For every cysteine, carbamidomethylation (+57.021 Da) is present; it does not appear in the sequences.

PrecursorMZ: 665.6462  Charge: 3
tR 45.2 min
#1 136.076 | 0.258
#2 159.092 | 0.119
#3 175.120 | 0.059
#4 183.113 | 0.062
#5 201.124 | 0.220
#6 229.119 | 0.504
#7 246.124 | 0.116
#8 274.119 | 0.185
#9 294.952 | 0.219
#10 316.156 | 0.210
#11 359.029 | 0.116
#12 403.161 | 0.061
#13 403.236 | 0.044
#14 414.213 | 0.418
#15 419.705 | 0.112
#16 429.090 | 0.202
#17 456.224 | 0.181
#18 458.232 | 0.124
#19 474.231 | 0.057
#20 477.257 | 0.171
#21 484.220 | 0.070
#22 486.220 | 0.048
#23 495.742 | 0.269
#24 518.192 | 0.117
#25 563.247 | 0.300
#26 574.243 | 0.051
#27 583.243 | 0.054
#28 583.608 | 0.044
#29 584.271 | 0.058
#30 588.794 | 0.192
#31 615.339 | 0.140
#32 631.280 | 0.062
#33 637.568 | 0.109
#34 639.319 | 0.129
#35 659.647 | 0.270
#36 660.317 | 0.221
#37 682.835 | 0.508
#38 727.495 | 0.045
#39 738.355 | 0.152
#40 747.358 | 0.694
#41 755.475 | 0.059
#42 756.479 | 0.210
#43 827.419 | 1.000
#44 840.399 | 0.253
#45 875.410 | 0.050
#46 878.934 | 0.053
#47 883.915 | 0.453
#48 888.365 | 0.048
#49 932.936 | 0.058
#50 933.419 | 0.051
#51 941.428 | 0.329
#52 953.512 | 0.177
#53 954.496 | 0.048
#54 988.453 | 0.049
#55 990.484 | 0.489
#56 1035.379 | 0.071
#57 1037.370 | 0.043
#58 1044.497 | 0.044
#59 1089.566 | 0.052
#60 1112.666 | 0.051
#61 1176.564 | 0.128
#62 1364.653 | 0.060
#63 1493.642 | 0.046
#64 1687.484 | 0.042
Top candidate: IDSWESTSVYPN(deam)GHFVR, 99%
Bond coverage: 11 of 16
Source protein: DIS3-like exonuclease 1 (DIS3L, Q8TF46)
Organism: Homo sapiens
Precursor neutral mass: 1993.917 Da
Fragment assignments:
mz,ion
827.42,y7
747.36,y13 2+
682.84,y12 2+
229.12,b2
990.48,y8
883.92,y15 2+
414.21,y7 2+
941.43,y16 2+
659.65,prec-H2O 3+
495.74,y8 2+
136.08,immonium Y
840.40,y14 2+
201.12,a2
588.79,y10 2+
274.12,internal-SW
738.36,y13-H2O 2+
615.34,y5
639.32,y11 2+
159.09,immonium W
518.19,internal-DSWE
246.12,internal-SW-CO
484.22,b4-H2O
631.28,b5
403.16,internal-SWE
1364.65,y12
175.12,y1

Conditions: The biological source of the sample is Homo sapiens. Proteins were subjected to digestion with trypsin. Fragmentation type: HCD.